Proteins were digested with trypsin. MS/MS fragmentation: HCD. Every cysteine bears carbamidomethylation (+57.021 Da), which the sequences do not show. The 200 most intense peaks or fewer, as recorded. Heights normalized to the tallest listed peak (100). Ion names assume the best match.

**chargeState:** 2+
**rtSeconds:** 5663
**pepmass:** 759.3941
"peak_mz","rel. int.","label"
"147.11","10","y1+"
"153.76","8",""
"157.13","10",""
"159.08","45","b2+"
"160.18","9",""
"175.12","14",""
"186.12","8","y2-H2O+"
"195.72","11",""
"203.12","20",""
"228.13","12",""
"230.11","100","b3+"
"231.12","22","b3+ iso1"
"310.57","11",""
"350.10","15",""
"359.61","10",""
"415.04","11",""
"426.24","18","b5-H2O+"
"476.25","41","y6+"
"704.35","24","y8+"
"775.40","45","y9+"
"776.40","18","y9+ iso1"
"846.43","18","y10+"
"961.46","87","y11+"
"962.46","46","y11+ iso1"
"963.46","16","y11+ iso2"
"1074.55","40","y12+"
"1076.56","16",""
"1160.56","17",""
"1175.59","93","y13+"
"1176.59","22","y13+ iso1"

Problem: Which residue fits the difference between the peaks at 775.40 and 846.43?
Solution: The gap amounts to 71.03; the matching residue is alanine (A) at residue mass 71.04.

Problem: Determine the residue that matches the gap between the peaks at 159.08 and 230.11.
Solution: The match is alanine (A): gap 71.03, residue mass 71.04.

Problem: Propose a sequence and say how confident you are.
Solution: TGAITLDAADIGSGAGK, probability 99%

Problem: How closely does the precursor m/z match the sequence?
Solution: The m/z should be 759.3939 in theory, so the error is +0.2 ppm.

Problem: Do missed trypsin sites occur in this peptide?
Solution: None.

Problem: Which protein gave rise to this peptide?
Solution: Peptidase S74 (B9G79_03075, A0A1Z3N571, Bdellovibrio bacteriovorus), residues 469 to 485.